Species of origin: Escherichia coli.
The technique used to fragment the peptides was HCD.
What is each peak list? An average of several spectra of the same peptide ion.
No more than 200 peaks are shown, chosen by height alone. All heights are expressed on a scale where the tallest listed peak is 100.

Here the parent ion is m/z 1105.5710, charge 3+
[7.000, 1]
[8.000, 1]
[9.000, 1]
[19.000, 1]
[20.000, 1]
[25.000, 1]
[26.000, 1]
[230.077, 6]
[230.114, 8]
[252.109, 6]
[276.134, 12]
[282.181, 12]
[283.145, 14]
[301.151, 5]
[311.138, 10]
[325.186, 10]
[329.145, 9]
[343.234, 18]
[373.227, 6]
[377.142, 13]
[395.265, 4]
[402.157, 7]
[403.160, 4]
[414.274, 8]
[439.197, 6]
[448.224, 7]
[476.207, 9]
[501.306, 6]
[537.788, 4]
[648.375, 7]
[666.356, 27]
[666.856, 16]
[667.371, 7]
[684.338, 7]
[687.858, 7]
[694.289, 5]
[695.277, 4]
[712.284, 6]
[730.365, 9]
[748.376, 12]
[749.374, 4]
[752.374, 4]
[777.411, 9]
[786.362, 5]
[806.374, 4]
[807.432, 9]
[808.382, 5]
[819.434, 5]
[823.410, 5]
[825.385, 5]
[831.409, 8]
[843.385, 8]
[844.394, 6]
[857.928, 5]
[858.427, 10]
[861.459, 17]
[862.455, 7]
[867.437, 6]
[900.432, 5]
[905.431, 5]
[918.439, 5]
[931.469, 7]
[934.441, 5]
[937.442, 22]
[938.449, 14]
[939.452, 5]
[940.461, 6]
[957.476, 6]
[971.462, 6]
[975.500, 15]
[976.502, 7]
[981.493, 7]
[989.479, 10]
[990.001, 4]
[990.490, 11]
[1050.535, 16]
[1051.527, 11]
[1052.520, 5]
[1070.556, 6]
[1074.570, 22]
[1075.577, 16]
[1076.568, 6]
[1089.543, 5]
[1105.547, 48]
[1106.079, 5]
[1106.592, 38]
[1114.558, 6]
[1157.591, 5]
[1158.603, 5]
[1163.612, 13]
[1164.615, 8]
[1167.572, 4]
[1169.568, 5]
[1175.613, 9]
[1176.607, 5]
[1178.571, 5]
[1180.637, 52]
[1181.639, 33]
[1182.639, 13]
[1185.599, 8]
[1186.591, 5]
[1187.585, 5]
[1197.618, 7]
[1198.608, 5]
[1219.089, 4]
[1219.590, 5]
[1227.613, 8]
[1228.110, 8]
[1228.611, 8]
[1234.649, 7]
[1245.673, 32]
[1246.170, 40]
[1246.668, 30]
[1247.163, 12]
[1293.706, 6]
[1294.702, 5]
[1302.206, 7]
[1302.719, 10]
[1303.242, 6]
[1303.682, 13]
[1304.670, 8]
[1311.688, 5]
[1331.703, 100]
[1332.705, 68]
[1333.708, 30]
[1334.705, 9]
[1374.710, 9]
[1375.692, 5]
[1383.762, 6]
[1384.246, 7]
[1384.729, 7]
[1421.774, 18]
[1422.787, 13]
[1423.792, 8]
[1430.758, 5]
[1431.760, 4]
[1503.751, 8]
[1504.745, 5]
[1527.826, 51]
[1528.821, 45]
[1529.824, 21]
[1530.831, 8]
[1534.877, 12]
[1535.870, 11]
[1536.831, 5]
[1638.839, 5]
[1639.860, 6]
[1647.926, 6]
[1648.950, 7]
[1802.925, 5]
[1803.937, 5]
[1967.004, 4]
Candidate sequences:
  TANDFYIPEDEPFKIIGALPYLYEINLR (0.90)
Mods: none
Elemental formula: C157H232N34O45
Explained intensity: 27%
Stretches of unproven order: T1-D4, P8-K14, G17-A18, P20-L22, Y23-R28
What each peak is:
282.181	int(ALP)
373.227	int(PFK)
377.142	int(NDF)
402.157	b4
694.289	b6-H2O
695.277	b6-NH3
712.284	b6
807.432	y6
808.382	b7-NH3
825.385	b7
905.431	b8-NH3
1163.612	y9-NH3
1164.615	y9-NH3 isotope
1180.637	y9
1181.639	y9 isotope
1182.639	y9 2nd isotope
1245.673	y21++
1246.170	y21++ isotope
1246.668	y21++ 2nd isotope
1247.163	y21++ 3rd isotope
1293.706	y10
1294.702	y10 isotope
1302.206	y22++
1302.719	y22++ isotope
1303.242	y22++ 2nd isotope
1374.710	y23-H2O++
1383.762	y23++
1384.246	y23++ isotope
1384.729	y23++ 2nd isotope
1421.774	y12
1422.787	y12 isotope
1423.792	y12 2nd isotope
1534.877	y13
1535.870	y13 isotope
1647.926	y14
1648.950	y14 isotope